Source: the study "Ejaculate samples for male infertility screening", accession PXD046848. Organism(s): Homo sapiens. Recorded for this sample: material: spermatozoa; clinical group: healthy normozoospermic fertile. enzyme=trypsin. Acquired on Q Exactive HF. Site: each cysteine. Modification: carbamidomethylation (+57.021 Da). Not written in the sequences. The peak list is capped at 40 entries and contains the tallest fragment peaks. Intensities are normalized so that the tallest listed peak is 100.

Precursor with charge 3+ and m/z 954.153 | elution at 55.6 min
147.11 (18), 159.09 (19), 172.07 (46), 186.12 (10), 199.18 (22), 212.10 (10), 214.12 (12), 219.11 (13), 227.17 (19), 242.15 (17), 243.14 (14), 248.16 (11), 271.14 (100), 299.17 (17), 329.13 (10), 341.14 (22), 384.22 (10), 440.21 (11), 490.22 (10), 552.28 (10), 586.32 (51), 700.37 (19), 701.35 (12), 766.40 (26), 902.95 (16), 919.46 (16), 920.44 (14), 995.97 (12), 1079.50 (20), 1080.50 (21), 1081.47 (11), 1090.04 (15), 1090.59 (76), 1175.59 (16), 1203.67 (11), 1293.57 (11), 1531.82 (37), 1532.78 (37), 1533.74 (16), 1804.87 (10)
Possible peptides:
  NGVLQGITSWGSEPCALPERPSLYTK - 90%
Modified residues: only the fixed ones
Matched intensity: 51%
Cleavages seen: 11 of 25
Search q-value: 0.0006
Cleavage: one end was not made by the enzyme
Marked peaks: y1 at 147.11, y2 at 248.16, y9 at 1090.59, y10 at 1203.67, y13++ at 766.40, y16 at 1804.87, y16++ at 902.95, y17++ at 995.97, y19++ at 1090.04, b2 at 172.07, b3 at 271.14, b4 at 384.22, b6-NH3 at 552.28, a3 at 243.14, internal LQ at 242.15, internal LQG at 299.17, W immonium at 159.09